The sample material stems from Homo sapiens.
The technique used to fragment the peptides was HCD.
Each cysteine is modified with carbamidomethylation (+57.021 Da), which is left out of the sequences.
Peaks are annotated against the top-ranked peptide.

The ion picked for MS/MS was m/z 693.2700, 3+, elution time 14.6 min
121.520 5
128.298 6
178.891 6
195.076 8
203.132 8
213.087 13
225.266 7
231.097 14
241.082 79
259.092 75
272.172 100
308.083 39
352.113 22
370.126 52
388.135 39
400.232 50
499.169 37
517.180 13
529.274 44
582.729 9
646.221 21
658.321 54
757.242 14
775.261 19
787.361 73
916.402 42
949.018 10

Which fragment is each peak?
272.172 [y2 +PR], 400.232 [y3 +Q], 529.274 [y4 +E], 658.321 [y5 +E], 787.361 [y6 +E], 916.402 [y7 +E], 259.092 [b2 +EE], 388.135 [b3 +E], 517.180 [b4 +E], 646.221 [b5 +E], 775.261 [b6 +E], 241.082 [b2-H2O], 370.126 [b3-H2O], 499.169 [b4-H2O], 231.097 [a2]

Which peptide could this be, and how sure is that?
EEEEEEEEEEEEEQPR
How sure: 0.99

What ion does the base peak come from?
m/z 272.172, ion y2, the last 2 residues (PR), charge 1+.